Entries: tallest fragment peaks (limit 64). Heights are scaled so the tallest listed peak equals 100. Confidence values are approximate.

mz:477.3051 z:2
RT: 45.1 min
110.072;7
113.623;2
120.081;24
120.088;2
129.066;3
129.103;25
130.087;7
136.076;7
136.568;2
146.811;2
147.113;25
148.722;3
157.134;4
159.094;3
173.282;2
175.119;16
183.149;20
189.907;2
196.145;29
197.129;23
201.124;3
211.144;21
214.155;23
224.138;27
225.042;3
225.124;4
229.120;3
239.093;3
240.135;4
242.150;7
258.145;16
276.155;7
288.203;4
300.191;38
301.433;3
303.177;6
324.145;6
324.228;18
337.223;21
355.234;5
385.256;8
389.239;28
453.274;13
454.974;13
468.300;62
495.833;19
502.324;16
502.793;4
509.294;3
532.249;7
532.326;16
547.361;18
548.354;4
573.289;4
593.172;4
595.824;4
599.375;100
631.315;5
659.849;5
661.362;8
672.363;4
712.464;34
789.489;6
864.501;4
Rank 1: QLLPLLEK, tentative, 50%; or QIIPLLEK, tentative, 50%
Neutral mass: 952.596 Da
Identified fragments under the best match: 129.10 = y1-H2O, 130.09 = y1-NH3, 147.11 = y1, 183.15 = internal LP-CO, 211.14 = internal LP, 214.16 = a2, 224.14 = b2-H2O, 225.12 = b2-NH3, 242.15 = b2, 258.15 = y2-H2O, 276.16 = y2, 300.19 = y5^2+, 324.23 = internal LLP, 337.22 = b3-H2O, 355.23 = b3, 389.24 = y3, 453.27 = internal PLLE, 468.30 = p-H2O^2+, 502.32 = y4, 547.36 = b5-H2O, 599.38 = y5, 712.46 = y6, 789.49 = b7-H2O

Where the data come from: Organism(s): Homo sapiens. Proteolysis: trypsin. The data were collected using HCD fragmentation.